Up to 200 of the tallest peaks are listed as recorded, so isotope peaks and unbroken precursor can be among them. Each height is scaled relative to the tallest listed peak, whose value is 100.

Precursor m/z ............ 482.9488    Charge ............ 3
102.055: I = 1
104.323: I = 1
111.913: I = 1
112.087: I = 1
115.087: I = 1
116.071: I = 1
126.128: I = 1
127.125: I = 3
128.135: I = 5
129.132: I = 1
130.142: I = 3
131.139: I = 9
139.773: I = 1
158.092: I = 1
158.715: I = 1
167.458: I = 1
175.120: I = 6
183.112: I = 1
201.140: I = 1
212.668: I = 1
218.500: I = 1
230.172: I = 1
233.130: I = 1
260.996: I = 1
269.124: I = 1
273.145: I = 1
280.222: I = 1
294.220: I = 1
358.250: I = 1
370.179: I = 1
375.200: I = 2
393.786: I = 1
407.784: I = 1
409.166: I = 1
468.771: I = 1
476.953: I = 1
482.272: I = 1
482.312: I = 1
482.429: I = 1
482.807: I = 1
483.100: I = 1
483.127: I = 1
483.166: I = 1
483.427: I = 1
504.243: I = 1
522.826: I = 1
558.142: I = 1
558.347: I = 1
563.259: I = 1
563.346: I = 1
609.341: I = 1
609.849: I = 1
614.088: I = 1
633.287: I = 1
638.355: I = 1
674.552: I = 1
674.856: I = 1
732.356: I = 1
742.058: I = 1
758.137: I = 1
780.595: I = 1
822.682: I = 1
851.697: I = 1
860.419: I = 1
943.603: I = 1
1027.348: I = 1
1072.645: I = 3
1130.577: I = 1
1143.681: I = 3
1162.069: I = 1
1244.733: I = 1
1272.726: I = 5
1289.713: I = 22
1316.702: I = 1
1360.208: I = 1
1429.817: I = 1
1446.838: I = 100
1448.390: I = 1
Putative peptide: [TMT6plex]-K[TMT6plex]QVEEAER (0.85); else something unlisted (0.15)
Modifications: a TMT 6/10/11-plex tag on the N-terminus and a TMT 6/10/11-plex tag on K1
Molecular formula: C56[13C]8H109N15[15N]2O20
Theoretical neutral mass: 1445.8244 Da
Explained intensity: 76%
Cleavages seen: 7 of 7
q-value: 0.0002
Protein match: Plectin (Plec, Q9QXS1)
Precursor neutral mass: 1445.825 Da
Residues the ladder does not order: none
Identified fragments: [(102.055, "imm(E)"), (112.087, "imm(R-NH3)"), (126.128, "tag reporter"), (127.125, "tag reporter"), (128.135, "tag reporter"), (129.132, "tag reporter"), (130.142, "tag reporter"), (131.139, "tag reporter"), (158.092, "y1-NH3"), (175.120, "y1"), (230.172, "tag ion"), (294.220, "b1^2+"), (358.250, "b2^2+"), (375.200, "y3"), (407.784, "b3^2+"), (504.243, "y4"), (633.287, "y5"), (732.356, "y6"), (860.419, "y7"), (943.603, "b4"), (1072.645, "b5"), (1143.681, "b6"), (1244.733, "a7"), (1272.726, "b7"), (1446.838, "precursor")]

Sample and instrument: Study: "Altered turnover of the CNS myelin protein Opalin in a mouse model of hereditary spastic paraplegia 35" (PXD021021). The analysed material came from Mus musculus. The study asks how loss of fatty acid 2-hydroxylase (FA2H), the cause of spastic paraplegia 35, changes the protein make-up of central nervous system myelin. Brain myelin from wild-type and FA2H knockout mice aged 6, 13 and 17 months was compared by TMT-labelled quantitative proteomics. Myelin purified from brain by sucrose gradient; acetone precipitation, DTT reduction, acrylamide alkylation, trypsin digestion, TMTsixplex labelling, OFFGEL fractionation (12 fractions), StageTip desalting; Easy-nLC C18 60 min gradient, Orbitrap Velos HCD top10. Sample details: material: brain myelin; mixed conditions: wild type and FA2H knockout at 6, 13 and 17 months. Digestion: trypsin. The instrument was LTQ Orbitrap Velos. Where isotope peaks gave a fragment's charge, it was converted to its singly charged m/z.